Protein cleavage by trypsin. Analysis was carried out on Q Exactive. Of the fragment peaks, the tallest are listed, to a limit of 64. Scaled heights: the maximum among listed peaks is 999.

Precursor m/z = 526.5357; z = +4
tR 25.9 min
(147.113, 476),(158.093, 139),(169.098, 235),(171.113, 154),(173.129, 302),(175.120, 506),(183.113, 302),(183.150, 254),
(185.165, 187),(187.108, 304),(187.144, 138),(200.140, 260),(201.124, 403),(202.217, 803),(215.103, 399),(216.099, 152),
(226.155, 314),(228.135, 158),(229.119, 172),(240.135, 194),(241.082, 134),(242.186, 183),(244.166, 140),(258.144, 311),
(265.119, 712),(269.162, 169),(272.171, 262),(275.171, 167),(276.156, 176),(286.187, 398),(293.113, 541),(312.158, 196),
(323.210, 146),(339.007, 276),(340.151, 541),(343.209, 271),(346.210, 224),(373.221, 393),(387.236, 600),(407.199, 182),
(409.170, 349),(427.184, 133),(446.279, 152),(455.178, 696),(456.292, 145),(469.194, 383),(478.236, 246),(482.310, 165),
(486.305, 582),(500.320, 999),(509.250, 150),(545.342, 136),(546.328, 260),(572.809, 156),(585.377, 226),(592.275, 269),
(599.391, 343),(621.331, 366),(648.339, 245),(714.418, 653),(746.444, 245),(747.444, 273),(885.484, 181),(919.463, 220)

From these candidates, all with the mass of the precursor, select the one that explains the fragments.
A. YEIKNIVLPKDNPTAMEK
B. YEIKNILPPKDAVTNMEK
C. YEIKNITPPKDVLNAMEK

Best fit: C
Compare the matched b and y ions: 6 for A, 5 for B and 10 for C.

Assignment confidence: confident
Ions assigned: y1 = 147.113, y2-H2O = 258.144, a2 = 265.119, y2 = 276.156, b2 = 293.113, internal-PPK = 323.210, y3 = 407.199, y4 = 478.236, y10^2+ = 572.809, y5 = 592.275, y11^2+ = 621.331, b5 = 648.339, y8 = 919.463
Likely interfering peptide: SQAGSTALISLTVAGAK (3+, m/z 525.63): b2 = 216.099, y3 = 275.171, y4 = 346.210, y6 = 546.328, y8 = 746.444